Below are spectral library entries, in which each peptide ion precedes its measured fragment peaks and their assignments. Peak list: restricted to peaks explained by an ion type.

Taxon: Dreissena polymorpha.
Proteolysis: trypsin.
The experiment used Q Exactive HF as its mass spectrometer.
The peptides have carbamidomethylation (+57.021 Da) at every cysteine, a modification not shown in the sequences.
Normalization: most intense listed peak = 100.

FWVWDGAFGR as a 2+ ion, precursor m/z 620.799
[120.081, 100] [immonium F]
[158.093, 5] [y1-NH3]
[159.092, 22] [immonium W]
[175.119, 34] [y1]
[215.114, 3] [y2-NH3]
[244.093, 3] [int. DGA]
[258.160, 12] [int. WV-CO]
[286.154, 4] [int. WV]
[306.160, 68] [a2]
[334.155, 78] [b2]
[362.180, 5] [y3-NH3]
[379.205, 4] [y3]
[507.267, 88] [y5]
[791.345, 3] [b6]
[808.374, 77] [y7]
[907.441, 71] [y8]
ID confidence: 0.99

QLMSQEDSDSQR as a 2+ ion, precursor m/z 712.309
[101.071, 19] [a1]
[104.053, 64] [immonium M]
[175.119, 36] [y1]
[214.155, 100] [a2]
[216.099, 39] [int. SQ]
[219.078, 12] [int. MS]
[224.139, 52] [b2-H2O]
[225.123, 10] [b2-NH3]
[242.149, 44] [b2]
[356.164, 33] [b3-NH3]
[373.189, 27] [b3]
[390.210, 82] [y3]
[505.238, 11] [y4]
[592.266, 67] [y5]
[703.299, 18] [precursor-H2O^2+]
[703.802, 19] [precursor-NH3^2+]
[707.294, 55] [y6]
[836.339, 59] [y7]
[946.384, 12] [y8-H2O]
[947.372, 12] [y8-NH3]
[964.389, 30] [y8]
[1051.424, 77] [y9]
[1182.473, 96] [y10]
ID confidence: 0.99